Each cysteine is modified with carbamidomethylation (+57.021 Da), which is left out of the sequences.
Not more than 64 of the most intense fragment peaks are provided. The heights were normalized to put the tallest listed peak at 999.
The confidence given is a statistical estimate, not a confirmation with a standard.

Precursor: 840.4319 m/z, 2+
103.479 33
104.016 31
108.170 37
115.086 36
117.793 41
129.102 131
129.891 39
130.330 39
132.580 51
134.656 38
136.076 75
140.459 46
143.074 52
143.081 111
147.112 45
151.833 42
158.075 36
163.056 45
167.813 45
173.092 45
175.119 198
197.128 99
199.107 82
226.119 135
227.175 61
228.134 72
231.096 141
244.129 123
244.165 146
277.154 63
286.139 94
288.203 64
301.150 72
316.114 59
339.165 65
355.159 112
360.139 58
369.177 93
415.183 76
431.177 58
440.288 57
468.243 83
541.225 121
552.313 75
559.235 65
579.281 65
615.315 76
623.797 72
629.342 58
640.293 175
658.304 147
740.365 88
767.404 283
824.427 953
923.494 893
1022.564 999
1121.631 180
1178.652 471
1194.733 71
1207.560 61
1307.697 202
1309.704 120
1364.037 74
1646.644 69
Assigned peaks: y1 +R at 175.119 | y2 +I at 288.203 | y4 +TY at 552.313 | y7 +GGT at 767.404 | y8 +G at 824.427 | y9 +V at 923.494 | y10 +V at 1022.564 | y11 +V at 1121.631 | y12 +G at 1178.652 | y13 +E at 1307.697 | b2 +AA at 143.081 | b3 +T at 244.129 | b6 +EEG at 559.235 | b7 +V at 658.304 | b3-H2O at 226.119 | b4-H2O at 355.159 | b6-H2O at 541.225 | b7-H2O at 640.293 | a2 at 115.086 | AT internal at 173.092 | TE internal at 231.096 | YI internal at 277.154 | EGV internal at 286.139 | EEG internal at 316.114 | TEE internal at 360.139 | EEGV internal at 415.183 | ATEE internal at 431.177 | immonium Y at 136.076
Interpretation: AATEEGVVVGGGTTYIR
Reliability: 99%
Chemical formula: C72H118N20O26; Bonds covered: 12 of 16; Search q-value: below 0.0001; Precursor neutral mass: 1678.849 Da

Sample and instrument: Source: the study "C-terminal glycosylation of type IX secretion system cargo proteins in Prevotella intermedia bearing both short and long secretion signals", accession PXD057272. The sample derives from Prevotella intermedia ATCC 25611 = DSM 20706. The sample: strain: ATCC 25611; medium: brain-heart infusion and tryptic soy broth with hemin, vitamin K and cysteine; time: 24 h growth. Digest: trypsin. Instrument used: Orbitrap Fusion Lumos.